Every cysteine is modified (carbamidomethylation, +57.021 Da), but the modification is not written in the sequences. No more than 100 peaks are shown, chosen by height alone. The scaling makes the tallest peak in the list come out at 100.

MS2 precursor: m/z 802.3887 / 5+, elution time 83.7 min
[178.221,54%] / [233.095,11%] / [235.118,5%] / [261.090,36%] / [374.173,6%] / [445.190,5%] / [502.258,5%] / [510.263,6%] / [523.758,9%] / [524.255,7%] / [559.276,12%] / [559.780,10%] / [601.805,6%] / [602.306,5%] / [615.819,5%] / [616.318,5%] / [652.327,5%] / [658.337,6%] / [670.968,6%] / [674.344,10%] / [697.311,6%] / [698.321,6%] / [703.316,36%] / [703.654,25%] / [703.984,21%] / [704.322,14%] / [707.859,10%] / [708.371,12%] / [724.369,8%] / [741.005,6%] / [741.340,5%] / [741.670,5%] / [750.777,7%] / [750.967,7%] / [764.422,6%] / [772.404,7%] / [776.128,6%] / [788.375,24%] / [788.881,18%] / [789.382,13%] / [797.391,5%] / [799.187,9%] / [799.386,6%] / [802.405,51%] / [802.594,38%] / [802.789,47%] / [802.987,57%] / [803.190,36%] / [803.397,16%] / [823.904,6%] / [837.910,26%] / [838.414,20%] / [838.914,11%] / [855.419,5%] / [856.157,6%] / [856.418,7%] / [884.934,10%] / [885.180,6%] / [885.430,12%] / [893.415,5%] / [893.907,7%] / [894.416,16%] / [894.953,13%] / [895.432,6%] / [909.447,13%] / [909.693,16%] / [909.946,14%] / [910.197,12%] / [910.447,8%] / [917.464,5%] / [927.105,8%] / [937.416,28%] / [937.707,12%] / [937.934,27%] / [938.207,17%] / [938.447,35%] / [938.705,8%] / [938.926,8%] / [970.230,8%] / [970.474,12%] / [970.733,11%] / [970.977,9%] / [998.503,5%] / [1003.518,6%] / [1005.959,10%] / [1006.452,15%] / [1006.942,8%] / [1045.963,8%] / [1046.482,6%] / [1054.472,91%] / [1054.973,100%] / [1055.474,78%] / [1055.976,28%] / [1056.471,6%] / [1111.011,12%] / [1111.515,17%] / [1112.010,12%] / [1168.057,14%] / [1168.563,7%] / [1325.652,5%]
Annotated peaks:
- 674.344: y4
- 893.907: y13(2+)
- 937.416: y14(2+)
- 1005.959: y15(2+)
- 670.968: y15(3+)
- 1054.472: y16(2+)
- 703.316: y16(3+)
- 1111.011: y17(2+)
- 741.005: y17(3+)
- 261.090: b2
- 374.173: b3
- 909.447: b8
- 523.758: b9(2+)
- 559.276: b10(2+)
- 615.819: b11(2+)
- 788.375: b14(2+)
- 837.910: b15(2+)
- 917.464: b24(3+)
- 1045.963: y16-NH3(2+)
- 233.095: a2
- 235.118: internal PH
- 445.190: internal TDEV
- 524.255: b9(2+) M+1
- 559.780: b10(2+) M+1
- 616.318: b11(2+) M+1
- 703.654: y16(3+) M+1
- 703.984: y16(3+) M+2
- 704.322: y16(3+) M+3
- 741.340: y17(3+) M+1
- 741.670: y17(3+) M+2
- 788.881: b14(2+) M+1
- 789.382: b14(2+) M+2
- 838.414: b15(2+) M+1
- 838.914: b15(2+) M+2
- 894.416: y13(2+) M+1
- 1006.452: y15(2+) M+1
- 1054.973: y16(2+) M+1
- 1055.474: y16(2+) M+2
- 1055.976: y16(2+) M+3
- 1111.515: y17(2+) M+1
- 1112.010: y17(2+) M+2
Proposed sequence: MEIVDHALHALTDEVIIPHSGWEREPNEDCK[GG]PR
How sure: 0.90
Mods: a diglycine remnant of ubiquitin on K31
Cleavages seen: 15 of 32
Order not fixed by the main ion series: M1-E2, V4-L8, T12-E14, G21-R24, E25-D29, C30-R33

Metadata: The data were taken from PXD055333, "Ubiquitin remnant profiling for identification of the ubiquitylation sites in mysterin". Sample species: Homo sapiens. Recorded for this sample: strain: HEK293T; material: cells; genotype: mysterin RING finger and ATPase mutant (H4014N/K2426A/K2775A) overexpression; extract: K-ε-GG ubiquitin remnant peptide enrichment. Proteins were cut into peptides with trypsin. The spectra come from Orbitrap Fusion Lumos, and fragmentation was by HCD.